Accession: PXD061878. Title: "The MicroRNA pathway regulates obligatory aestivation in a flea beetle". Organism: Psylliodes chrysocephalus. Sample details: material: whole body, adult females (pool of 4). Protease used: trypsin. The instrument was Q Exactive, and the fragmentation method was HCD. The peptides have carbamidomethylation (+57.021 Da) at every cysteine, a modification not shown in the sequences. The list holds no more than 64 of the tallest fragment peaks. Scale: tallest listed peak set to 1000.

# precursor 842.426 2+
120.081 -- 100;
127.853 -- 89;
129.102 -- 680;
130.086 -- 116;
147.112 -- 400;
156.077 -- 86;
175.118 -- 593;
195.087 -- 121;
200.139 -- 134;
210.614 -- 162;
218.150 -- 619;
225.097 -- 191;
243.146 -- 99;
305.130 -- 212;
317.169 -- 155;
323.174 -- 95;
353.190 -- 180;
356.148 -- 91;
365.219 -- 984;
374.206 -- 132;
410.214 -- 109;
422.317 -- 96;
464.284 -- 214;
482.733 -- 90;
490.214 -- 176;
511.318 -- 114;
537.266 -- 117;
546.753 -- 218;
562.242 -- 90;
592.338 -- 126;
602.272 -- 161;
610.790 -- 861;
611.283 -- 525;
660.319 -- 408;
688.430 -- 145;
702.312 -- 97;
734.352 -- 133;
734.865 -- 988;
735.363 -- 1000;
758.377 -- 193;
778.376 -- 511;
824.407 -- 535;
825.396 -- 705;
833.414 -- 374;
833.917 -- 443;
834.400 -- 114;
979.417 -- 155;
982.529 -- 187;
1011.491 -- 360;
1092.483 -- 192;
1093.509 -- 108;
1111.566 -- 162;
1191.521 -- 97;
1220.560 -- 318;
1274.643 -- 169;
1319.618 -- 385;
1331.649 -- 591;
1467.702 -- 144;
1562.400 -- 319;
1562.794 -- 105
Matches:
#1 KSHGYEYNIQVFAK - 99%
Mods: none
Formula: C78H114N20O22
Intensity explained: 67%
Cleavages seen: 12 of 13
Ion assignments: F immonium 120.081 | y(1)-H2O 129.102 | y(1)-NH3 130.086 | y(1) 147.112 | internal HG 195.087 | y(2)-H2O 200.139 | y(2) 218.150 | internal SH 225.097 | b(3) 353.190 | y(3) 365.219 | b(4) 410.214 | y(4) 464.284 | b(8)++ 490.214 | b(9)++ 546.753 | y(5) 592.338 | b(10)-NH3++ 602.272 | b(10)++ 610.790 | b(11)++ 660.319 | b(6) 702.312 | y(12)++ 734.865 | y(12)++ iso1 735.363 | y(13)++ 778.376 | p-H2O++ 833.414 | p-NH3++ 833.917 | b(8) 979.417 | y(8) 982.529 | b(9) 1092.483 | y(9) 1111.566 | b(10) 1220.560 | y(10) 1274.643 | b(11) 1319.618 | y(11) 1331.649